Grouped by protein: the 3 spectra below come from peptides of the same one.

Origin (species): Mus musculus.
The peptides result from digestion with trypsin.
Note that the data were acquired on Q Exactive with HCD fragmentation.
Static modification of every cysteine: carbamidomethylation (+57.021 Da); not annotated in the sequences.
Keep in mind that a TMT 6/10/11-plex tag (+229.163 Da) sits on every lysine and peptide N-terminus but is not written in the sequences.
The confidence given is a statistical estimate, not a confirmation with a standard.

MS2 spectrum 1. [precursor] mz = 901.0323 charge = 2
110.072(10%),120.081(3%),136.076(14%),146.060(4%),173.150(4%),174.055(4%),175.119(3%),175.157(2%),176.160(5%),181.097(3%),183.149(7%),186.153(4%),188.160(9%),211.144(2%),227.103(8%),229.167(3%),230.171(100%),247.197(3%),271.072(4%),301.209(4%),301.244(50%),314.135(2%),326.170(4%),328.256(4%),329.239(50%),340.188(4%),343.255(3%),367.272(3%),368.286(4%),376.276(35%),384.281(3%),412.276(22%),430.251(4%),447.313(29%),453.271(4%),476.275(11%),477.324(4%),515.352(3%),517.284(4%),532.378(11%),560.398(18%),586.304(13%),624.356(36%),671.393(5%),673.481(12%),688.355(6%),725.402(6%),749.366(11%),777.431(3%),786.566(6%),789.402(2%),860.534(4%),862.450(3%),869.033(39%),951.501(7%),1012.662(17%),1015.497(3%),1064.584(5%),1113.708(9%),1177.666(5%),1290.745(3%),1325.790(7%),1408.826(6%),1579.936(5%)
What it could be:
1. VM(+15.99)PDTPEILLAK (99%)
Interpreted peaks: tag ion 230.17; a1 301.24; int. PDT 314.14; b1 329.24; int. PEI 340.19; y1 376.28; b2-CH4SO 412.28; y2 447.31; int. PEIL 453.27; b2 476.28; y3 560.40; b4-CH4SO 624.36; y4 673.48; b4 688.36; b5-CH4SO 725.40; y5 786.57; b5 789.40; parent-CH4SO++ 869.03; b7-CH4SO 951.50; y7 1012.66; b7 1015.50; b8-CH4SO 1064.58; y8 1113.71; b9-CH4SO 1177.67; b10-CH4SO 1290.75; y10 1325.79; y11-CH4SO 1408.83

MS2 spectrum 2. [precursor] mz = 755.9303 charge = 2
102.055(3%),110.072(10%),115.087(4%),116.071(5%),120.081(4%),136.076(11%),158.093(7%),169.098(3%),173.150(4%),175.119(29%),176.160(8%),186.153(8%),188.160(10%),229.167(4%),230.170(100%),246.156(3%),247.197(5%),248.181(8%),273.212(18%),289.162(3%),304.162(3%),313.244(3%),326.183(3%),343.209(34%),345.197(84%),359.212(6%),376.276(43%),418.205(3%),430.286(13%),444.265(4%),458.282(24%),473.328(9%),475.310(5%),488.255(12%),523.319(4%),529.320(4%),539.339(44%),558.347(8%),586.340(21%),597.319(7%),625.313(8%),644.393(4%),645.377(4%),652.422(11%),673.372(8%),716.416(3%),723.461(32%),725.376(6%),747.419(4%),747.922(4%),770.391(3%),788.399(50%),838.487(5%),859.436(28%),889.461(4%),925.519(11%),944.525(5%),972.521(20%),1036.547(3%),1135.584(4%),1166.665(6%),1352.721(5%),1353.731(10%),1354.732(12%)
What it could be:
1. DLQSDAIYK (99%)
Interpreted peaks: Y immonium 136.08; tag ion 230.17; b1 345.20; y1 376.28; a2 430.29; b2 458.28; y2 539.34; a3 558.35; b3 586.34; a4 645.38; y3 652.42; b4 673.37; y4 723.46; parent-NH3++ 747.42; parent-NH3++ 13C 747.92; b5-H2O 770.39; b5 788.40; y5 838.49; b6 859.44; y6 925.52; a7 944.53; b7 972.52; y7-NH3 1036.55; b8 1135.58; y8 1166.67

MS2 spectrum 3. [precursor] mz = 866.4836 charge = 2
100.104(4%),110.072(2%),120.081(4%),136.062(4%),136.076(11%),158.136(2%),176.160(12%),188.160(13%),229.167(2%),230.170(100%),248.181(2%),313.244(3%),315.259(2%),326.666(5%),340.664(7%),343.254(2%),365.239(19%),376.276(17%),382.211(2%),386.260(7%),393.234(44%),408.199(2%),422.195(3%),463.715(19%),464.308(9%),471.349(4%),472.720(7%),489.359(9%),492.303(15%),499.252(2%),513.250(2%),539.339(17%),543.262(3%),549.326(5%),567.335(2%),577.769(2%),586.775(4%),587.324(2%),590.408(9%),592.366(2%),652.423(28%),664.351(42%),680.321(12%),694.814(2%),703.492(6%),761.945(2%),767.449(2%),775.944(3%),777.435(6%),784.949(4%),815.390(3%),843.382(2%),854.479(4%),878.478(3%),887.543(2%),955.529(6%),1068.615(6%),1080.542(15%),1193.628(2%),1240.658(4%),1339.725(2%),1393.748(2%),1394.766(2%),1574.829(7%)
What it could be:
1. YVGDITSDIKY (99%)
Interpreted peaks: Y immonium 136.08; tag ion 230.17; a1 365.24; b1 393.23; a2 464.31; int. IK 471.35; b2 492.30; y2 539.34; b3 549.33; y3 652.42; b4 664.35; y4 767.45; b10++ 775.94; b5 777.44; y5 854.48; b6 878.48; y6 955.53; y7 1068.62; b8 1080.54; b9 1193.63; y9 1240.66; y10 1339.73

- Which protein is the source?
  Nebulin (Neb, A0A571BF58).